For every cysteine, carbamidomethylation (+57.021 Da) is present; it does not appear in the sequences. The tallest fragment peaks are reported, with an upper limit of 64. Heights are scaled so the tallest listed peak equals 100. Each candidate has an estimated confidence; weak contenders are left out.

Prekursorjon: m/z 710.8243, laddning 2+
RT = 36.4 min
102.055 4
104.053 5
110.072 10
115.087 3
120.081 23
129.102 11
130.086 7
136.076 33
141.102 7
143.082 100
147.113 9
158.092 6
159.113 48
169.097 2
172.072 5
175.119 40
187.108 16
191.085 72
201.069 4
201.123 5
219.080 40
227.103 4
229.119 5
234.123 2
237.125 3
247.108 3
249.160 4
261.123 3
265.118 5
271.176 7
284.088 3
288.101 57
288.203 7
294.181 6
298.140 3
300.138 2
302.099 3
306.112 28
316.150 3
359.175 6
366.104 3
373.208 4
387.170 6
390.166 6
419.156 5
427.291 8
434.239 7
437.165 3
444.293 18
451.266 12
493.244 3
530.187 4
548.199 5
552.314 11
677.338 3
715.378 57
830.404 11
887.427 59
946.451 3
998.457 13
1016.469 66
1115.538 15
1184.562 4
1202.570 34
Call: SMSVEGDYTYLR
How sure: firm
Modified residues: none | Molecular formula: C61H93N15O22S | Calculated monoisotopic mass: 1419.6340 Da | Error: +0.0 ppm | Backbone bonds with an ion: 10 of 11 | From protein: FACT complex subunit SPT16 (SUPT16H, Q9Y5B9) | Residues: 558-569 | Taxon: Homo sapiens | Neutral mass: 1419.634 Da
Annotated peaks: 191.085 a2 | 1016.469 y8 | 887.427 y7 | 288.101 b3-H2O | 715.378 y5 | 159.113 int SV-CO | 219.080 b2 | 175.119 y1 | 1202.570 y10 | 136.076 immonium Y | 306.112 b3 | 187.108 int SV | 1115.538 y9 | 998.457 y8-H2O | 451.266 y3 | 552.314 y4 | 830.404 y6 | 288.203 y2 | 271.176 y2-NH3 | 434.239 y3-NH3 | 387.170 b4-H2O | 158.092 y1-NH3 | 104.053 immonium M | 201.123 int VE-CO | 265.118 int YT | 229.119 int VE | 1184.562 y10-H2O | 201.069 b2-H2O | 102.055 immonium E | 437.165 int GDYT | 298.140 int SVE-H2O | 302.099 int EGD | 316.150 int SVE | 237.125 int YT-CO | 247.108 int YT-H2O | 284.088 int EGD-H2O | 169.097 int SV-H2O

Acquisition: In terms of species, the sample is from Homo sapiens. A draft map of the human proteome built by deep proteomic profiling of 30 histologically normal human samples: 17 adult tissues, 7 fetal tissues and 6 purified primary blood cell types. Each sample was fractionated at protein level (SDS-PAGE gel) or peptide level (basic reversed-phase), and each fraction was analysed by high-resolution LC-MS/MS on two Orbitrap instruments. Sample details: clinical group: histologically normal; time: adult; material: monocytes; extract: basic reversed-phase peptide fractionation; method: basic reversed-phase fractionation, LTQ Orbitrap Velos; fraction: 16. The peptide ions were fragmented by HCD.